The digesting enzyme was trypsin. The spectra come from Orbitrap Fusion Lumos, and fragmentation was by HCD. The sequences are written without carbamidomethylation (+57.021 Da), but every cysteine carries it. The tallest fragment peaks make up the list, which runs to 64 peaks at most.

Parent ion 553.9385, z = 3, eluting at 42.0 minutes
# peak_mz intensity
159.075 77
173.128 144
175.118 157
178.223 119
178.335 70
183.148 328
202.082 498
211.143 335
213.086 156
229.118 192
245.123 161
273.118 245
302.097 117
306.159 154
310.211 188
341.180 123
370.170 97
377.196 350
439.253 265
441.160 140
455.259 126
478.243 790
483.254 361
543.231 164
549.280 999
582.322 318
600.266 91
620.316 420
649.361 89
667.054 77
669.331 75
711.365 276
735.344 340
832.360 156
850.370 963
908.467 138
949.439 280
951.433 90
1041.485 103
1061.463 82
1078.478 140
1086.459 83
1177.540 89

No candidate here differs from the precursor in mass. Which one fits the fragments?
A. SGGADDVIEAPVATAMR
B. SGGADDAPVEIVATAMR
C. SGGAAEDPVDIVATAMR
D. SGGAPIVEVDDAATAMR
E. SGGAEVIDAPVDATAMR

Answer: D

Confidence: 99%
Peaks accounted for: y1 175.12; internal-PI-CO 183.15; b3 202.08; internal-PI 211.14; internal-VE 229.12; a4 245.12; b4 273.12; internal-DDA 302.10; y2 306.16; internal-PIV 310.21; b5 370.17; y3 377.20; internal-PIVE 439.25; a6 455.26; y4 478.24; b6 483.25; y5 549.28; b7 582.32; y6 620.32; b8 711.37; y7 735.34; y8-H2O 832.36; y8 850.37; y9 949.44; y10-NH3 1061.46; y10 1078.48; y11 1177.54